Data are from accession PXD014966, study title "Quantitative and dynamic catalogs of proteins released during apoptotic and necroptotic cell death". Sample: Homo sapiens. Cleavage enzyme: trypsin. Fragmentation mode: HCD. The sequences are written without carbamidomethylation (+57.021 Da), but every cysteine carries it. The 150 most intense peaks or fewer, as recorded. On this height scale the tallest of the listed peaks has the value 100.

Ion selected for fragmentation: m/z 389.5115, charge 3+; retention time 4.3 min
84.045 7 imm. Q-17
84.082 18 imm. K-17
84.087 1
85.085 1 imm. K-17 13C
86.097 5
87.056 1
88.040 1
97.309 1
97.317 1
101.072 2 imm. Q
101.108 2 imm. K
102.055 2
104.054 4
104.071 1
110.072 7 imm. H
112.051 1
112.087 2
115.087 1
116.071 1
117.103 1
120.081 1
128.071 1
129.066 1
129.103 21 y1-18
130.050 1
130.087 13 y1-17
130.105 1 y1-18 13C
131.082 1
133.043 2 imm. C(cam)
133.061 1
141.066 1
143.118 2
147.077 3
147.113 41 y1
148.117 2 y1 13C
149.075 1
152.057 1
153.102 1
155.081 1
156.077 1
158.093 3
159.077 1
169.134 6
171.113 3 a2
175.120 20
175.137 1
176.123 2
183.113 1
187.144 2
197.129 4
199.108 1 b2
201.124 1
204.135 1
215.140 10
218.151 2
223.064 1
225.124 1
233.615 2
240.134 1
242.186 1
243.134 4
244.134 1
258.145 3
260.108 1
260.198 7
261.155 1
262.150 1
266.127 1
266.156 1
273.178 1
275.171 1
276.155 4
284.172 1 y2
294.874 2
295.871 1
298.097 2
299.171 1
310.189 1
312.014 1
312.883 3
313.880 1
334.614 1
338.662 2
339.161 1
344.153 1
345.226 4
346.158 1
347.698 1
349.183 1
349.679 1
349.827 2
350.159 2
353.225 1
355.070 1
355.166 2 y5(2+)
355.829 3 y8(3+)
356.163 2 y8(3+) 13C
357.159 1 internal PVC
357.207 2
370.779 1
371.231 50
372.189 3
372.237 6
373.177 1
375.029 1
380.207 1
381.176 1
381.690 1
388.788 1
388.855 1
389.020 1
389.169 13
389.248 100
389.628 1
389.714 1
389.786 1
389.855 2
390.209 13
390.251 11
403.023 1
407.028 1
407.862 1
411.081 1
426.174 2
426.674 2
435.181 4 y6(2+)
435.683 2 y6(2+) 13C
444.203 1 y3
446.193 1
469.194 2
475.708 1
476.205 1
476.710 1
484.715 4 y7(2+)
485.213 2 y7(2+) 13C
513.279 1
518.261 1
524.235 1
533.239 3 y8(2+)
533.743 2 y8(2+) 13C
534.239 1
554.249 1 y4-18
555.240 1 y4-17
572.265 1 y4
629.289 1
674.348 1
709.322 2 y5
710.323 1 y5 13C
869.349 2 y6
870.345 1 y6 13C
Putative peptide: TPVCHQCHK
ID confidence: 0.99
Mods: only the fixed ones
Theoretical neutral mass: 1165.5121 Da
Backbone bonds with an ion: 8 of 8
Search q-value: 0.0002
Protein's organism: Homo sapiens
Precursor neutral mass: 1165.513 Da